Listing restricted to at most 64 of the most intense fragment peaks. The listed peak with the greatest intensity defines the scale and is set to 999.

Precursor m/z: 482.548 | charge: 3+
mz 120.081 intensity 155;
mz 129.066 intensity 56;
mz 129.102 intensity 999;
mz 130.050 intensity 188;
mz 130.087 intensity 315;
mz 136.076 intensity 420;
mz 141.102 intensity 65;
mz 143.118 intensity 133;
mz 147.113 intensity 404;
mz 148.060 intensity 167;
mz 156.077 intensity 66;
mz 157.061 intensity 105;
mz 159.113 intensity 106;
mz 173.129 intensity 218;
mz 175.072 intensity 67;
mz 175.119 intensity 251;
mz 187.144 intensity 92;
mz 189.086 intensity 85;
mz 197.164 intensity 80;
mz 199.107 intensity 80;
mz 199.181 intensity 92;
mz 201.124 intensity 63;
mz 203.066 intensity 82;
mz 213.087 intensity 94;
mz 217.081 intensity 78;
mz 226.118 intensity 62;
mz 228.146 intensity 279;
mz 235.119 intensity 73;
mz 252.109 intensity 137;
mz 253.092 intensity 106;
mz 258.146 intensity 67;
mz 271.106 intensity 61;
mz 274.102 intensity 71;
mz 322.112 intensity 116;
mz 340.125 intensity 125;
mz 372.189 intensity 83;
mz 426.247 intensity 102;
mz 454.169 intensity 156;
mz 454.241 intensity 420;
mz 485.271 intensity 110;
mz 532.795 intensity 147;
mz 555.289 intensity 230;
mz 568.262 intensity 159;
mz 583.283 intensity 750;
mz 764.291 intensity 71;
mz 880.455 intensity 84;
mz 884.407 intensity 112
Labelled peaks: 583.28 [b5] | 136.08 [imm Y] | 454.24 [b4] | 228.15 [b2] | 555.29 [a5] | 130.05 [y1-H2O] | 148.06 [y1] | 568.26 [b10^2] | 454.17 [internal SDHN] | 340.13 [internal SDH] | 322.11 [internal SDH-H2O] | 884.41 [b8] | 426.25 [a4] | 764.29 [y6]
Interpretation: RAPEEVSDHNYE
How sure: secure
Chemical formula: C60H88N18O24; Intensity explained: 41%; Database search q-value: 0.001; From protein: Delta(3,5)-Delta(2,4)-dienoyl-CoA isomerase, mitochondrial (Ech1, O35459); Position in protein: 44-55; Species: Mus musculus; Cleavage: one end was not made by the enzyme; Residues whose order the peaks leave open: R1-A2, P3-E4, S7-D8, H9-N10

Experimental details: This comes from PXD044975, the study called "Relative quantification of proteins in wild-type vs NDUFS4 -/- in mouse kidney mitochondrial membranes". Source organism: Mus musculus. Experimental condition: material: kidney mitochondrial membranes; genotype: wild type; health: healthy; time: age 4-5 weeks. The sample was digested using trypsin. MS2 spectra: HCD, acquired on Q Exactive HF.